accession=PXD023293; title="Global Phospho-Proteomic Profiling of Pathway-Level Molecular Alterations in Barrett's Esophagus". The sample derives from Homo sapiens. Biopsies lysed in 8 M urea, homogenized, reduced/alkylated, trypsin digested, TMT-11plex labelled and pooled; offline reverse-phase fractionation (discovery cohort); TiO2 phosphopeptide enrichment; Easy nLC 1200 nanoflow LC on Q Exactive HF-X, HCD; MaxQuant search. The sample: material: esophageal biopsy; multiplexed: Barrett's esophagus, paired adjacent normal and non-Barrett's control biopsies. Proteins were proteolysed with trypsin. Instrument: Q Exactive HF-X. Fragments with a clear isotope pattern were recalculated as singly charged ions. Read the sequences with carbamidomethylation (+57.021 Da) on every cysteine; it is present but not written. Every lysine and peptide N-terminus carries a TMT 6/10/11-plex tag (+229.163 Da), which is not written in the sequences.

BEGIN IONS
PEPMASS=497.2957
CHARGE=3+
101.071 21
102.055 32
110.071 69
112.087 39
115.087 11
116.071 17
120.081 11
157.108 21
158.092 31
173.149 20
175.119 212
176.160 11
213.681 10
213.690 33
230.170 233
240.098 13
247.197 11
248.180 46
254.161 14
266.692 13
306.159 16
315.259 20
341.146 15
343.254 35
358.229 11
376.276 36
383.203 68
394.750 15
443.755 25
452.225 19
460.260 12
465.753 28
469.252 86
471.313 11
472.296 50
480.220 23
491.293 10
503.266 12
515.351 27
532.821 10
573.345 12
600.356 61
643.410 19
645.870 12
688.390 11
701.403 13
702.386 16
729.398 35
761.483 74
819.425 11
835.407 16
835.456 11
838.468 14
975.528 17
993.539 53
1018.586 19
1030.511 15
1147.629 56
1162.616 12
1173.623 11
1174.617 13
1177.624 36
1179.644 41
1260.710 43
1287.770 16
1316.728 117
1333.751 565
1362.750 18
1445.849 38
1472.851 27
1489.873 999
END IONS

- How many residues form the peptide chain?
  Residue count: 8.

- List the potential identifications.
  - IEQETQKR - 0.99

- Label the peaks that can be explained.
  - 175.119: y1 +R
- 266.692: y2++ +K
- 761.483: y4 +TQ
- 1018.586: y6 +QE
- 1147.629: y7 +E
- 343.254: b1 +I
- 472.296: b2 +E
- 600.356: b3 +Q
- 729.398: b4 +E
- 157.108: y1-H2O
- 158.092: y1-NH3
- 515.351: y2-NH3
- 643.410: y3-NH3
- 315.259: a1
- 701.403: a4
- 491.293: precursor-H2O+++
- 1489.873: precursor
- 101.071: imm(Q)
- 102.055: imm(E)
- 112.087: imm(R-NH3)
- 230.170: intact tag

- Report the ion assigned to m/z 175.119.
  mz=175.119; ion=y1; description=the last residue (R), charge 1+